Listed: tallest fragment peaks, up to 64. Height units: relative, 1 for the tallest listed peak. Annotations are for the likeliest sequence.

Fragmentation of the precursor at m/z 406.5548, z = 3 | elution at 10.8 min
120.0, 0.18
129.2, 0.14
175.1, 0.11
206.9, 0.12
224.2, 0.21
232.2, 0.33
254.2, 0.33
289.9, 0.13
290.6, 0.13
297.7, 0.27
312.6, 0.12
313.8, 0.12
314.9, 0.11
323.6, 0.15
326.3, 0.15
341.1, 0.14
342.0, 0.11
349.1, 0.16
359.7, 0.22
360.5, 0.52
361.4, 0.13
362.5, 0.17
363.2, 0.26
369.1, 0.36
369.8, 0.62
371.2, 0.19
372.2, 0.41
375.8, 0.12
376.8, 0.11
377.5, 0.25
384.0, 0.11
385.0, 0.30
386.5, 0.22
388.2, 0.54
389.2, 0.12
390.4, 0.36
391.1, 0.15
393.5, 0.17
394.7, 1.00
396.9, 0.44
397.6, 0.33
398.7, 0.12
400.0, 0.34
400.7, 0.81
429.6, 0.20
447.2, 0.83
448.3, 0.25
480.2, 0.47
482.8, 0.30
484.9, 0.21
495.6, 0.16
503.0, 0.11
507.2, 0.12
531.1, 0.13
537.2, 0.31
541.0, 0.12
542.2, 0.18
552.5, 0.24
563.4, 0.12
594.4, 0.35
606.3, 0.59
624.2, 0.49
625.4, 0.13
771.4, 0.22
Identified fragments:
mz,ion
120.0,F immonium
175.1,y1
232.2,y2
254.2,b2
297.7,y5^2
312.6,b6^2
341.1,y6^2
369.8,y7^2
386.5,b7^2
400.7,parent-H2O^3
429.6,b8^2
447.2,y4
448.3,y4 iso1
480.2,b4
482.8,y9^2
537.2,b5
594.4,y5
624.2,b6
625.4,b6 iso1
771.4,b7
Match: PRPEGSFSKGR (confidence 0.99)
Calculated mass: 1216.6313 Da
Explained intensity: 40%
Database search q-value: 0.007
Source protein: S1 RNA binding domain protein (C8U37_10341, A0A2T5IPA4)
Species: Trichococcus patagoniensis
Neutral mass: 1216.643 Da
Order not shown by the fragments: P1-R2, P3-E4

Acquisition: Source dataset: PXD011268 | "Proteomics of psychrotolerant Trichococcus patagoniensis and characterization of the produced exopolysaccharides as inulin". The analysed material came from Trichococcus patagoniensis. The sample: strain: DSM 18806T; material: cells; treatment: growth at 0 °C; extract: French press lysate, in-gel tryptic digest; fraction: gel slice d. Digestion enzyme: trypsin. Mass spectrometer: LTQ Orbitrap. Fragmentation method: CID. The fragment scans are low resolution (about ±0.5 m/z).